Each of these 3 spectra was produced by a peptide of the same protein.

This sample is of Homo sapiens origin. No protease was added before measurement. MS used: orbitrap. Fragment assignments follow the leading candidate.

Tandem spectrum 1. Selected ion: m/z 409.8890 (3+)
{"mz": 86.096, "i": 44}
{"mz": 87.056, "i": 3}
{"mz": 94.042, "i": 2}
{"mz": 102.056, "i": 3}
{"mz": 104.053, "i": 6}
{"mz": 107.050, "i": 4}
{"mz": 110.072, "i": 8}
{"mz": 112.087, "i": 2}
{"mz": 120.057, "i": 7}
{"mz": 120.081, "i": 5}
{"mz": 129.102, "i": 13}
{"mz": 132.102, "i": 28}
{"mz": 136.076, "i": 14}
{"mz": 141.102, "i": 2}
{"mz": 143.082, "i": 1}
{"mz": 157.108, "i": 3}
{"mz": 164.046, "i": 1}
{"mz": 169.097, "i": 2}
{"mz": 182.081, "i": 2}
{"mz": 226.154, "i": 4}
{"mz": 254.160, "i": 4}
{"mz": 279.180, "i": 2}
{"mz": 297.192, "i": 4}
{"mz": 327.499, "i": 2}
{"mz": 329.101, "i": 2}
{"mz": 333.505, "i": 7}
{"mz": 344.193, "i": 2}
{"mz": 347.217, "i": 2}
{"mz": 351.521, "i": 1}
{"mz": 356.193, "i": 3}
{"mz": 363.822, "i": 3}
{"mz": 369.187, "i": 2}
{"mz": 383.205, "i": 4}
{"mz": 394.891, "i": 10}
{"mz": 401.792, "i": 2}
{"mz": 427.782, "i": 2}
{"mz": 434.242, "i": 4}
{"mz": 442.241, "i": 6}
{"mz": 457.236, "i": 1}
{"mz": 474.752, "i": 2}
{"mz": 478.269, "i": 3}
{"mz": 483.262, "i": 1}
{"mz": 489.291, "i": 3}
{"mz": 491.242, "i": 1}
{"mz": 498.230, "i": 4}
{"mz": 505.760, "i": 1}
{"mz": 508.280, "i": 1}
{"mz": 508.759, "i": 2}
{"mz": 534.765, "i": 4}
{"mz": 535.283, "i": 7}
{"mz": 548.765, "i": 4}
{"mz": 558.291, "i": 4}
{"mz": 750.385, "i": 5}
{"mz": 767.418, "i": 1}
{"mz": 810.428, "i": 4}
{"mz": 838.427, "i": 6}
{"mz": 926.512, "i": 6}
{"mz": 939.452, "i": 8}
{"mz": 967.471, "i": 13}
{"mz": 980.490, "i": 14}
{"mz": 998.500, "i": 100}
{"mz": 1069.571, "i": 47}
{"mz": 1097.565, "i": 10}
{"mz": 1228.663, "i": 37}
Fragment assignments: L/I immonium (86.096) | N immonium (87.056) | M immonium (104.053) | y1 (132.102) | b2 (226.154) | b3-H2O (279.180) | b3 (297.192) | internal-QKS (344.193) | y8-H2O++ (457.236) | b9-NH3++ (474.752) | y4 (478.269) | b9++ (483.262) | b7 (750.385)
Sequence: KPAPNNQKSML (almost certain)

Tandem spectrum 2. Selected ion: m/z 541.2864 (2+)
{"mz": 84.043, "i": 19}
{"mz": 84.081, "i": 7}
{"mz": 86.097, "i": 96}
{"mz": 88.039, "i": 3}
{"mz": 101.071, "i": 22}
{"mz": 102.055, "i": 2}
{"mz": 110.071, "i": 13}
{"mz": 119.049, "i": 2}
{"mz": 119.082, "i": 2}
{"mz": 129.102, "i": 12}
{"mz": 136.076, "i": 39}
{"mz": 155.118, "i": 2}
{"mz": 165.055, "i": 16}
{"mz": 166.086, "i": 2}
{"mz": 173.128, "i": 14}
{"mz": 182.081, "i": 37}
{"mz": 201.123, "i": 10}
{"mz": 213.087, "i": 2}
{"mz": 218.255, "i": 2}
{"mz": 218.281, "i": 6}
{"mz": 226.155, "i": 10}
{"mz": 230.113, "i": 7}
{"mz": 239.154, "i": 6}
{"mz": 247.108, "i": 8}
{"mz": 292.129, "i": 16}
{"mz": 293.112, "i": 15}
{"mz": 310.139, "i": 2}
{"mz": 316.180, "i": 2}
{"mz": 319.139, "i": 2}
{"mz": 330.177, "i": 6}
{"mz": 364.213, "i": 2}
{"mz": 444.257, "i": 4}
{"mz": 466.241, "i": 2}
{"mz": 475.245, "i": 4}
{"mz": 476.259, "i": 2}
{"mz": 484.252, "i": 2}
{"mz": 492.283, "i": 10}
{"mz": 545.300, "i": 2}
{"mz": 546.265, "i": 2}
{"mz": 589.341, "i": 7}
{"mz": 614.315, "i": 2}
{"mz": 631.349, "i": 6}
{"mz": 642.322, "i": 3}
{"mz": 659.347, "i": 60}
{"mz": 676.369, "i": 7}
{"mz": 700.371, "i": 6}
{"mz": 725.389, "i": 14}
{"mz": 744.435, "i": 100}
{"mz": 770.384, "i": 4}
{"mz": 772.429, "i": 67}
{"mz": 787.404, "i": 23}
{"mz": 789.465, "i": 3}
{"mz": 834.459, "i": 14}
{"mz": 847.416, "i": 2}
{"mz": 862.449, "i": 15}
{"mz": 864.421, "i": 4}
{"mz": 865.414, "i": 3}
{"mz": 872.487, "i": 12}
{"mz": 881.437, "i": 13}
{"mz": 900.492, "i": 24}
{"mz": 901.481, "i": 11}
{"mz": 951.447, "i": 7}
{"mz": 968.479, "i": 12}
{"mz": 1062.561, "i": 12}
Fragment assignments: L/I immonium (86.097) | Q immonium (101.071) | Y immonium (136.076) | a2 (173.128) | y1 (182.081) | b2 (201.123) | y2-H2O (292.129) | y2-NH3 (293.112) | y2 (310.139) | b6++ (330.177) | b4 (444.257) | b5 (545.300) | a6 (631.349) | b6-NH3 (642.322) | b6 (659.347) | a7 (744.435) | b7 (772.429) | y7-NH3 (864.421) | y7 (881.437) | b8 (900.492) | y8-NH3 (951.447) | y8 (968.479)
Sequence: LSSRTNLQY (almost certain)

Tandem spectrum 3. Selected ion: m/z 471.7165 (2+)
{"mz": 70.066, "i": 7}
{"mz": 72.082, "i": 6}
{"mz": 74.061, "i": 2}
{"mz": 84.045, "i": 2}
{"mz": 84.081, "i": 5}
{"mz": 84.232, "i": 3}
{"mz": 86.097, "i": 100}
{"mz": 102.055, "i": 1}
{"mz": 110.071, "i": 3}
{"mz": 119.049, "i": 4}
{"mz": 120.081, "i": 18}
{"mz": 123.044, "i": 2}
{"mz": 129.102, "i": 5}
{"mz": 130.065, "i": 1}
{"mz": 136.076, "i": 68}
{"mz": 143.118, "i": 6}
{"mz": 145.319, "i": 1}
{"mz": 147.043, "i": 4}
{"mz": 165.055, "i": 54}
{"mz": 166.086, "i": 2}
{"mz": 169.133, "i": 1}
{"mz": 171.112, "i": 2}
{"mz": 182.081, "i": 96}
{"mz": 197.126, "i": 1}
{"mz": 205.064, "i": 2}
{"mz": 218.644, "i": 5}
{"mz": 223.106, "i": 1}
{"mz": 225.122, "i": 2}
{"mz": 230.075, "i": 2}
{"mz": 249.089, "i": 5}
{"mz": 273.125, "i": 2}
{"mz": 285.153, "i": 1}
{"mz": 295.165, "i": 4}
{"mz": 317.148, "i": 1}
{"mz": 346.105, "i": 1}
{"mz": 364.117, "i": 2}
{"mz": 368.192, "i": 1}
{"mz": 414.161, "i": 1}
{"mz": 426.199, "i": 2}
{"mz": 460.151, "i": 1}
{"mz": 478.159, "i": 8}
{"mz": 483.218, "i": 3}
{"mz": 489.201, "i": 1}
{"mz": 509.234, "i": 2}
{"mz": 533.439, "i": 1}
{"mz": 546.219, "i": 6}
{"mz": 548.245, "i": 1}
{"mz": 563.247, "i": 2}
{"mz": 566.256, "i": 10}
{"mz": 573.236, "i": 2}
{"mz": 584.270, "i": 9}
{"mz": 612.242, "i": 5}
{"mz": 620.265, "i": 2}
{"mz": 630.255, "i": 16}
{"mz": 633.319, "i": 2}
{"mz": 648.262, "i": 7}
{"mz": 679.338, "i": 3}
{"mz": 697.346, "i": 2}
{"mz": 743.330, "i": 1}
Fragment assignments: T immonium (74.061) | L/I immonium (86.097) | Y immonium (136.076) | internal-GL-CO (143.118) | internal-GL (171.112) | y1 (182.081) | internal-DGG (230.075) | b2 (249.089) | internal-GGLG (285.153) | y2 (295.165) | b3-H2O (346.105) | b3 (364.117) | b5-CH4SO (414.161) | b5-H2O (460.151) | b5 (478.159) | b6-H2O (573.236) | b7-CH4SO (584.270) | b7-H2O (630.255) | b7 (648.262) | b8-CH4SO (697.346) | b8-H2O (743.330)
Sequence: M(ox)TDGGLGLY (almost certain)

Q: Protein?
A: Neuron navigator 2 (NAV2, Q8IVL1).